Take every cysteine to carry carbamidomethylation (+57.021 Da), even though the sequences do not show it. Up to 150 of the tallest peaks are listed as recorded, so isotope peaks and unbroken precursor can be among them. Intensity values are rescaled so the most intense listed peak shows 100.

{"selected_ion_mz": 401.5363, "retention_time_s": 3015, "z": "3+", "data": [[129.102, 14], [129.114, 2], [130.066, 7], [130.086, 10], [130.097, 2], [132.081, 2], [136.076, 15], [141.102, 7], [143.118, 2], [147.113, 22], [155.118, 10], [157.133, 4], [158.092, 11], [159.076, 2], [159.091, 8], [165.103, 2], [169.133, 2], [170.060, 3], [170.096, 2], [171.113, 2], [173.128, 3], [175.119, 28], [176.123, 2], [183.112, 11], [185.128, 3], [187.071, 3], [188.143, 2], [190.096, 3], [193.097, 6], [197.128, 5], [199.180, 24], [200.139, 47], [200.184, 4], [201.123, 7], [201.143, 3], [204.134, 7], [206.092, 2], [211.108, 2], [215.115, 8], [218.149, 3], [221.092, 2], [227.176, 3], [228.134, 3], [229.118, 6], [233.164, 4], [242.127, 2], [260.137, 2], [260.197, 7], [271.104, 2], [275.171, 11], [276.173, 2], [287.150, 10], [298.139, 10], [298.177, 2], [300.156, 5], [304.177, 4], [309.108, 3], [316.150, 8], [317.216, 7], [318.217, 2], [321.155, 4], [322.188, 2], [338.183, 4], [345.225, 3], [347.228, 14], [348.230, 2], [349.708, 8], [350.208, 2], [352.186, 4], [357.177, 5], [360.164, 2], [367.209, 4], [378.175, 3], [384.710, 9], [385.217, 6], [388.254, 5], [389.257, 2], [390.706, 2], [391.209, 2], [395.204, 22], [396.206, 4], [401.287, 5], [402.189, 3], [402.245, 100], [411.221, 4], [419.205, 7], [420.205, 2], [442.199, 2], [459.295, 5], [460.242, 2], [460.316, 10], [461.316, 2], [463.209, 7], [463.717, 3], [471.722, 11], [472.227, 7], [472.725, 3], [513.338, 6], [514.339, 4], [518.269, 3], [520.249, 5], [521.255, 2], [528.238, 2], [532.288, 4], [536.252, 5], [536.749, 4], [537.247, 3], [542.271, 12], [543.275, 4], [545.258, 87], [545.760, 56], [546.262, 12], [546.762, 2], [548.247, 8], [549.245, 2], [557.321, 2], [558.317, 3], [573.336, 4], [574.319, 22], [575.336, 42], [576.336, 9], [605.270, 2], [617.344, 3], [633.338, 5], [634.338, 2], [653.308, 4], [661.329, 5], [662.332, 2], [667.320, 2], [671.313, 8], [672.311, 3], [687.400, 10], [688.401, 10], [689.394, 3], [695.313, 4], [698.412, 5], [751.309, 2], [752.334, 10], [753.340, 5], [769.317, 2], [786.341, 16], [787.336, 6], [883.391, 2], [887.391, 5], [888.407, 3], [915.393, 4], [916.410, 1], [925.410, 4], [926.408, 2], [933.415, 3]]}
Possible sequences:
#1 IFRDEFGYR | 0.99
Formula: C56H79N15O15; Calculated monoisotopic mass: 1201.5880 Da; Error: -0.8 ppm; Bond coverage: 8 of 8; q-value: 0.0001; Source protein: Uncharacterized protein (Rmet_2669, Q1LJY4); Species: Cupriavidus metallidurans; Stretches of unproven order: none
Fragment assignments: 175.119 y1+; 338.183 y2+; 395.204 y3+; 542.271 y4+; 671.313 y5+; 786.341 y6+; 471.722 y7++; 545.258 y8++; 532.288 b4+; 661.329 b5+; 158.092 y1-NH3+; 321.155 y2-NH3+; 378.175 y3-NH3+; 653.308 y5-H2O+; 769.317 y6-NH3+; 925.410 y7-NH3+; 463.209 y7-NH3++; 536.252 y8-H2O++; 233.164 a2+; 633.338 a5+; 419.205 FRD internal; 548.247 FRDE internal; 129.114 imm. R; 136.076 imm. Y; 176.123 y1+ iso1; 396.206 y3+ iso1; 420.205 FRD internal iso1; 472.227 y7++ iso1; 472.725 y7++ iso2; 536.749 y8-H2O++ iso1; 537.247 y8-H2O++ iso2; 543.275 y4+ iso1; 545.760 y8++ iso1; 546.262 y8++ iso2; 546.762 y8++ iso3; 549.245 FRDE internal iso1; 634.338 a5+ iso1; 662.332 b5+ iso1; 672.311 y5+ iso1; 926.408 y7-NH3+ iso1
Probably mixed in: LLDALGAK (2+, m/z 400.75): 147.113 y1+; 218.149 y2+; 227.176 b2+; 275.171 y3+; 388.254 y4+; 459.295 y5+; 574.319 y6+; 687.400 y7+

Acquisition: Taxonomy: Cupriavidus metallidurans CH34. Sample conditions: medium: Tris-buffered mineral salt medium with sodium gluconate. Proteins were subjected to digestion with trypsin. Setup: Orbitrap Exploris 480, HCD.